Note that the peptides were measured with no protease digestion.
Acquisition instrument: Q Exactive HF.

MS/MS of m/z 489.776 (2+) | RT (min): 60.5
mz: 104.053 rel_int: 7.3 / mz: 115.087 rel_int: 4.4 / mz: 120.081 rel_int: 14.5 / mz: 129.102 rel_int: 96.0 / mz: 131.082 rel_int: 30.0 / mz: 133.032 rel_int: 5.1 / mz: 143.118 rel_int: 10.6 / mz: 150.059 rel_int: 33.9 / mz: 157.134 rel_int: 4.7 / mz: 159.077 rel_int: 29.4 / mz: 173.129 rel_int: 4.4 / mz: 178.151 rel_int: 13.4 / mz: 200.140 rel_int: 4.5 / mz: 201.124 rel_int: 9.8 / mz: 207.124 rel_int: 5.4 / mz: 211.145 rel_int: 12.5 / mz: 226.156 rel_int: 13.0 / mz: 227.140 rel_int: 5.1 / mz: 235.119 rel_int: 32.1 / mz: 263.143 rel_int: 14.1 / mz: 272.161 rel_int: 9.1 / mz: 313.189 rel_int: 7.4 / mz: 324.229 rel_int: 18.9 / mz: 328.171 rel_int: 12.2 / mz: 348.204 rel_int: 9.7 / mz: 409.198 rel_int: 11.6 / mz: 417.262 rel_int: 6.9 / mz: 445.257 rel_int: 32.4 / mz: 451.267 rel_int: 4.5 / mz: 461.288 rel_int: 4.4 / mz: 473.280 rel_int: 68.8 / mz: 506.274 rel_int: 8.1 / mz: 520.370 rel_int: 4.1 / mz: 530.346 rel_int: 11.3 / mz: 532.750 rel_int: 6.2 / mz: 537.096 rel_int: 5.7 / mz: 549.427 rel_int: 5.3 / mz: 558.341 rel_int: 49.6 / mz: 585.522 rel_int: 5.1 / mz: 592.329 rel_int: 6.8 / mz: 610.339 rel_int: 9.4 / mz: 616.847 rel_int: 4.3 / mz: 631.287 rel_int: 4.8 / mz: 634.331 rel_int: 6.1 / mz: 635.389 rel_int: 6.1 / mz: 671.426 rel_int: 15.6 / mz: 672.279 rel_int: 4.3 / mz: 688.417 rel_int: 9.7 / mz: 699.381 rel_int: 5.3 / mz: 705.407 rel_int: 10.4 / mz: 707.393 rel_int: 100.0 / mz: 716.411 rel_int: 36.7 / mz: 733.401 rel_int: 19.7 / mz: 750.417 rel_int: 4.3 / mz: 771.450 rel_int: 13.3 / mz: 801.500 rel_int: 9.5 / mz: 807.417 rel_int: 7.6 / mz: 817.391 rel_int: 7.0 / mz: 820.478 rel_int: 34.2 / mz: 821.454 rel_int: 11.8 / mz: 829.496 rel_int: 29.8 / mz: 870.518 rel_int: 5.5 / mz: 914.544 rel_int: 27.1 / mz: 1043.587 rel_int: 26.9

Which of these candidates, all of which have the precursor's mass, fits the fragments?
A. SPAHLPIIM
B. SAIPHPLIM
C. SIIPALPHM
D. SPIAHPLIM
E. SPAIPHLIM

B = SAIPHPLIM. Matched b and y ion counts: 6 for A, 11 for B, 3 for C, 7 for D and 5 for E.

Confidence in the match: almost certain
Peak labels: 150.059 = y1, 263.143 = y2, 473.280 = y4, 610.339 = y5, 707.393 = y6, 820.478 = y7, 159.077 = b2, 272.161 = b3, 506.274 = b5, 716.411 = b7, 829.496 = b8, 131.082 = a2, 688.417 = a7, 801.500 = a8, 324.229 = internal PLI, 348.204 = internal IPH, 445.257 = internal IPHP, 461.288 = internal HPLI, 558.341 = internal PHPLI, 104.053 = imm(M)